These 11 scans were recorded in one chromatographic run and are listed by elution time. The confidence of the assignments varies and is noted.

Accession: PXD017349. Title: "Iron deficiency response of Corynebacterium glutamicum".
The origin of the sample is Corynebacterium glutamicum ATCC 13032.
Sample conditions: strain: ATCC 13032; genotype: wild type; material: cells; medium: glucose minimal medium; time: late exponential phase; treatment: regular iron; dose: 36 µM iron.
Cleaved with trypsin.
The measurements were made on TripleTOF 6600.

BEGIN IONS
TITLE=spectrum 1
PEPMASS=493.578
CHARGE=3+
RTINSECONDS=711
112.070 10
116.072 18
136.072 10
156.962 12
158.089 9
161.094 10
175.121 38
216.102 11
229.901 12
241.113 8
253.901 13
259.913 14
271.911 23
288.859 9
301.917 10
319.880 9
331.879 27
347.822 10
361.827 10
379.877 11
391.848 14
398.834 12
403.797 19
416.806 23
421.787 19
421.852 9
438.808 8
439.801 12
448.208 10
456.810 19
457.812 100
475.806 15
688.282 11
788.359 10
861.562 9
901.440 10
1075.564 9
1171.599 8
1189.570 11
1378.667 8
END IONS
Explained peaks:
- 161.094: a2
- 175.121: y1
- 216.102: y4-NH3²⁺
- 448.208: y4
- 688.282: y6-NH3
- 1075.564: y9
- 1171.599: y10-H2O
- 1189.570: b11
Best candidate: TSTNLTRQEASDR
Reliability: 90%
Theoretical neutral mass: 1477.7121 Da
Share of listed intensity explained: 18%
Bond coverage: 4 of 12
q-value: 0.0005
Measured neutral mass: 1477.712 Da

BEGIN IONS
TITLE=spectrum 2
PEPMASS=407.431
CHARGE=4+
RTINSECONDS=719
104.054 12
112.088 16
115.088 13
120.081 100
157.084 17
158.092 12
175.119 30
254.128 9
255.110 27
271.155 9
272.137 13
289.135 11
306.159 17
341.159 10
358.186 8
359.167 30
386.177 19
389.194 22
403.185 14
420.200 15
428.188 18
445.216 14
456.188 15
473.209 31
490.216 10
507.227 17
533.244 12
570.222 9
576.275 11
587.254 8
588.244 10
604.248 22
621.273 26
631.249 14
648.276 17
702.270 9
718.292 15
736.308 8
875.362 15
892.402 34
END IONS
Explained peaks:
- 104.054: Imm-M
- 112.088: Imm-R-NH3
- 120.081: Imm-F
- 158.092: y1-NH3
- 175.119: y1
- 272.137: DR internal
- 289.135: y2-NH3
- 306.159: y2
- 341.159: b3-H2O
- 359.167: b3
- 386.177: DRN internal
- 389.194: y6²⁺
- 420.200: y3
- 445.216: a4
- 456.188: b4-NH3
- 473.209: b4
- 507.227: y4
- 533.244: DRNF internal
- 604.248: b10²⁺
- 621.273: y5
- 875.362: y7-NH3
- 892.402: y7
Best candidate: SDRNFDDRNSNMR
Reliability: 99%
Theoretical neutral mass: 1625.6965 Da
Share of listed intensity explained: 69%
Bond coverage: 9 of 12
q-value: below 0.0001
Measured neutral mass: 1625.695 Da

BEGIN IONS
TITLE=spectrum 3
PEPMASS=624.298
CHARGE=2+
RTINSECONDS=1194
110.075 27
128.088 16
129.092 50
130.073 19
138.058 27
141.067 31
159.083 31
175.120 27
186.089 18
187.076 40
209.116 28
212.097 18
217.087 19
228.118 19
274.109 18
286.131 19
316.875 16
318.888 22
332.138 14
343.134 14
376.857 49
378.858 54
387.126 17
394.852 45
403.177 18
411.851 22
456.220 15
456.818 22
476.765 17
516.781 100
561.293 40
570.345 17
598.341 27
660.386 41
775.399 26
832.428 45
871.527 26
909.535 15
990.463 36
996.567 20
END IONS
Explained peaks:
- 175.120: y1
- 561.293: y5
- 775.399: y7
- 832.428: y8
Best candidate: GEAGTGDVSEAVR
Reliability: 90%
Theoretical neutral mass: 1246.5790 Da
Share of listed intensity explained: 12%
Bond coverage: 4 of 12
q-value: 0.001
Measured neutral mass: 1246.581 Da

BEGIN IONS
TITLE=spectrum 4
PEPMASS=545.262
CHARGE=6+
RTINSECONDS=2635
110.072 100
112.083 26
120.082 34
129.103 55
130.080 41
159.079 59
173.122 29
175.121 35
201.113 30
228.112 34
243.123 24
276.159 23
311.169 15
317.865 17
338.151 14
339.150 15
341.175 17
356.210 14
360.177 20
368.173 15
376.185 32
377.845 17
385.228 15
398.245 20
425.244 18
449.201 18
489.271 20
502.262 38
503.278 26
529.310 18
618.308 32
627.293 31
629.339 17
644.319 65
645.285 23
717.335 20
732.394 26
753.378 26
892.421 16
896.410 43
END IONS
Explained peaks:
- 110.072: Imm-H
- 120.082: Imm-F
- 175.121: y1
- 243.123: y4-NH3²⁺
- 398.245: b3
- 502.262: y4
- 627.293: b5-NH3
- 644.319: b5
- 896.410: b7
Best candidate: RLQMDHDVTITSSKEESGTLHHFDPETR
Reliability: 60%
Measured neutral mass: 3265.528 Da

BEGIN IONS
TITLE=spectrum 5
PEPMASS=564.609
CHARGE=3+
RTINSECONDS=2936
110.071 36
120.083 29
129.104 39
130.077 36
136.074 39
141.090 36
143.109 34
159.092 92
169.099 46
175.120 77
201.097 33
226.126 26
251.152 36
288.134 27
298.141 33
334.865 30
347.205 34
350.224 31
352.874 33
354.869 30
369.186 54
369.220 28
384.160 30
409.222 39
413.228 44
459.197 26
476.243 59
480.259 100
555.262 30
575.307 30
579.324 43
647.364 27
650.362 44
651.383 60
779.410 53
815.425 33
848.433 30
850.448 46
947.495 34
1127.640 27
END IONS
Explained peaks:
- 136.074: Imm-Y
- 159.092: Imm-W
- 169.099: PA internal
- 175.120: y1
- 288.134: b2
- 298.141: PAE internal
- 384.160: b3-H2O
- 409.222: y3
- 459.197: b4
- 480.259: y4
- 579.324: y5
- 650.362: y6
- 779.410: y7
- 850.448: y8
- 947.495: y9
Best candidate: WTNGQASPAEAVAAYR
Reliability: 99%
Theoretical neutral mass: 1690.8063 Da
Share of listed intensity explained: 45%
Bond coverage: 10 of 15
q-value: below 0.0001
Measured neutral mass: 1690.805 Da

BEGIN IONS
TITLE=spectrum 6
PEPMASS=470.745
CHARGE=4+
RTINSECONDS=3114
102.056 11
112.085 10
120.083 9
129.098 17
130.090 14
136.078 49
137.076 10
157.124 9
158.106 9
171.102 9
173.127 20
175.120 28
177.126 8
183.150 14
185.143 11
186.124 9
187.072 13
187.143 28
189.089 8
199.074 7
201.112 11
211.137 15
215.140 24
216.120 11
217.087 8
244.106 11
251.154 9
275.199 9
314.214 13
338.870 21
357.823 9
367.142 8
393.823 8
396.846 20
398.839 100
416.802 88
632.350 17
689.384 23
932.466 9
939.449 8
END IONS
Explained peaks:
- 102.056: Imm-E
- 136.078: Imm-Y
- 175.120: y1
- 187.143: a2
- 215.140: b2
- 689.384: y6
- 932.466: y8
Best candidate: TLVISEAYANEGPTMKR
Reliability: 90%
Theoretical neutral mass: 1878.9509 Da
Share of listed intensity explained: 24%
Bond coverage: 4 of 16
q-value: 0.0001
Measured neutral mass: 1878.951 Da

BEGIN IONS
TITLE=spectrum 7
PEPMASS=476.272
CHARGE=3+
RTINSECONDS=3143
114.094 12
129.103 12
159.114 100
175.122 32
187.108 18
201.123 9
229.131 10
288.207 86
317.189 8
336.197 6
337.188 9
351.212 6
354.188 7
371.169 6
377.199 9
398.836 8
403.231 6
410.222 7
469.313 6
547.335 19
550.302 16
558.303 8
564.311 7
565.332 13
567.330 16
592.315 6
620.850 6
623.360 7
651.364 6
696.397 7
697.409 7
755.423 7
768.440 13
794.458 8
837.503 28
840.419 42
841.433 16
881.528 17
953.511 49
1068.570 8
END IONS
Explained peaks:
- 159.114: a2
- 175.122: y1
- 187.108: b2
- 288.207: y2
- 403.231: y3
- 564.311: y10²⁺
- 567.330: PVRVD internal
- 620.850: y11²⁺
- 837.503: y7-NH3
Best candidate: SVLGSEPVRVDIR
Reliability: 90%
Theoretical neutral mass: 1425.7940 Da
Share of listed intensity explained: 45%
Bond coverage: 5 of 12
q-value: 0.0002
Measured neutral mass: 1425.794 Da

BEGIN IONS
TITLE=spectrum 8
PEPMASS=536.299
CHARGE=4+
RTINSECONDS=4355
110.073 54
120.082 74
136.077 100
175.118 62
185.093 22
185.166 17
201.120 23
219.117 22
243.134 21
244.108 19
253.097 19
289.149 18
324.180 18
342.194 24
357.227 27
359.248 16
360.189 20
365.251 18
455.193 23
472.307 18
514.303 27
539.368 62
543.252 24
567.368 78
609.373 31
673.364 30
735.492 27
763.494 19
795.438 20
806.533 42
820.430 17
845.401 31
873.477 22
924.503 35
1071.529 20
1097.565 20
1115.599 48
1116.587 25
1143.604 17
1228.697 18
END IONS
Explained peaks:
- 120.082: Imm-F
- 175.118: y1
- 201.120: b2
- 357.227: b3
- 514.303: y4-NH3
- 539.368: a5
- 567.368: b5
- 735.492: a7
- 763.494: b7
- 845.401: y7-NH3
- 1143.604: y10-H2O
Best candidate: SLRPLPVAFADLSEDTRVR
Reliability: 90%
Theoretical neutral mass: 2141.1593 Da
Share of listed intensity explained: 36%
Bond coverage: 5 of 18
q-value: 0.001
Measured neutral mass: 2141.167 Da

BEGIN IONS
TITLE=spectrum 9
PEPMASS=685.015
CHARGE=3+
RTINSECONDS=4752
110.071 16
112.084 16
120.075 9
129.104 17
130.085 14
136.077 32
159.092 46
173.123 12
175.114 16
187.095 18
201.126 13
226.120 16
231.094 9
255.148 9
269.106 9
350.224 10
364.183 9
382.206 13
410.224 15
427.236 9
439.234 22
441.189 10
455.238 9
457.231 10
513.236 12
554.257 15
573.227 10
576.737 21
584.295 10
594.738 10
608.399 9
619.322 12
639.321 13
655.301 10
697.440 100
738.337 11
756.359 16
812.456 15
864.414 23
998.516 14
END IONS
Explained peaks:
- 110.071: Imm-H
- 159.092: Imm-W
- 226.120: PQ internal
- 269.106: b2
- 364.183: b3-H2O
- 455.238: y8-H2O²⁺
- 513.236: b4
- 655.301: b6
- 697.440: y6
- 738.337: b7-H2O
- 756.359: b7
- 812.456: y7
- 998.516: y9
Best candidate: HMIMAATWLADDPQLALR
Reliability: 90%
Theoretical neutral mass: 2052.0285 Da
Share of listed intensity explained: 43%
Bond coverage: 7 of 17
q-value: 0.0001
Measured neutral mass: 2052.023 Da

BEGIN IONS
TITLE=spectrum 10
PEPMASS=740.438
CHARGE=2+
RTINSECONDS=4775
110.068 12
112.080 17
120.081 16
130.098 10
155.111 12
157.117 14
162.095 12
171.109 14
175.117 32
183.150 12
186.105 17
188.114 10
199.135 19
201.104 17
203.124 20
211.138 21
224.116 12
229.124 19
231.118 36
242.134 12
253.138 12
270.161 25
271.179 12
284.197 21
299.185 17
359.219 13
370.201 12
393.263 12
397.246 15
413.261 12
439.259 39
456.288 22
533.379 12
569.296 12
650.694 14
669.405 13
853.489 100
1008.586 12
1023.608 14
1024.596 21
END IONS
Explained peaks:
- 175.117: y1
- 203.124: a2
- 231.118: b2
- 284.197: LLG internal
- 439.259: y4-NH3
- 456.288: y4
- 669.405: y7
- 853.489: y9
- 1023.608: y11
- 1024.596: b11
Best candidate: VMLLGIPSGGVPLAR
Reliability: 90%
Theoretical neutral mass: 1478.8643 Da
Share of listed intensity explained: 43%
Bond coverage: 6 of 14
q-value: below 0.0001
Measured neutral mass: 1478.861 Da

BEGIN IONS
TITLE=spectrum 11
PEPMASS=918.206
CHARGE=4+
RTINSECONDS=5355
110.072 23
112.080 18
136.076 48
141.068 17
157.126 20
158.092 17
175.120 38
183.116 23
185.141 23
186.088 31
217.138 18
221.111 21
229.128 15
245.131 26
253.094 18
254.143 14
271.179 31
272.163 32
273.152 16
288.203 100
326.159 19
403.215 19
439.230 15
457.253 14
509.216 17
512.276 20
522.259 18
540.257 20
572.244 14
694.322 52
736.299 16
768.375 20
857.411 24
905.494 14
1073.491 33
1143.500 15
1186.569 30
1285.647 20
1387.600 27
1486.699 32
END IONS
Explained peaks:
- 110.072: Imm-H
- 136.076: Imm-Y
- 158.092: a3
- 175.120: y1
- 186.088: b3
- 229.128: y4-NH3²⁺
- 245.131: PF internal
- 253.094: DH internal
- 271.179: y2-NH3
- 272.163: AIS internal
- 288.203: y2
- 439.230: b6-H2O
- 540.257: PFASH internal
- 857.411: y7
- 1073.491: y9
- 1186.569: y10
- 1285.647: y11
Best candidate: GGAISAIVPFASHIDHTEHDVMVVISEYGYADLR
Reliability: 60%
Measured neutral mass: 3668.795 Da